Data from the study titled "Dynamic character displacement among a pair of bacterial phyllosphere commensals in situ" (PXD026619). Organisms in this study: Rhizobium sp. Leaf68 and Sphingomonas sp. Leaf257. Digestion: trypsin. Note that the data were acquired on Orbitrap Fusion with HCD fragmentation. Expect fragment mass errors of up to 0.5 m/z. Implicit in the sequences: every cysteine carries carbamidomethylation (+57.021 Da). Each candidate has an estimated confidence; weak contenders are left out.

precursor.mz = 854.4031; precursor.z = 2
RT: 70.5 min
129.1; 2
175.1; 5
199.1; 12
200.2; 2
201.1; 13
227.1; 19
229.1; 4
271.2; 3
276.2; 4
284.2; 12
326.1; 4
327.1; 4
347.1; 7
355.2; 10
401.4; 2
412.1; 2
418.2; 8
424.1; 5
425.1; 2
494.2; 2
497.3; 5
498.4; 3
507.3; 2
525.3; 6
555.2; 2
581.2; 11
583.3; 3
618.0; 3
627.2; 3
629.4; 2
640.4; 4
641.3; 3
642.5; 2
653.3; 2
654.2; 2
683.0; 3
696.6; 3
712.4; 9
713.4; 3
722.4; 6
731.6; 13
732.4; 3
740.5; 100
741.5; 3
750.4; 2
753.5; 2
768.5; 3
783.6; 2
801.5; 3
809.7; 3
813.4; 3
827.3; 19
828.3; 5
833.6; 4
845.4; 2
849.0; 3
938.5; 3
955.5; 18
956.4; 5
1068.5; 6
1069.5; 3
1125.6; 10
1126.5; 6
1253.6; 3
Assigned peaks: 175.1 (y1 +R); 276.2 (y2 +T); 347.1 (y3 +A); 418.2 (y4 +A); 581.2 (y5 +Y); 712.4 (y6 +M); 827.3 (y7 +D); 955.5 (y8 +Q); 1068.5 (y9 +L); 1125.6 (y10 +G); 1253.6 (y12 +GA); 740.5 (y14++ +PE); 229.1 (b2 +DL); 326.1 (b3 +P); 583.3 (b6 +EGA); 640.4 (b7 +G); 753.5 (b8 +L); 731.6 (y14-H2O++); 494.2 (b5-H2O); 201.1 (a2); 555.2 (a6); 845.4 (precursor-H2O++); 713.4 (y6 isotope); 828.3 (y7 isotope); 956.4 (y8 isotope); 1069.5 (y9 isotope); 1126.5 (y10 isotope)
Assignment: DLPEGAGLQDMYAATR 99%
Modifications: none; Molecular formula: C72H114N20O26S; Calculated monoisotopic mass: 1706.7934 Da; Share of listed intensity explained: 64%; Cleavages seen: 13 of 15; Order taken from the database: D1-L2, G5-A6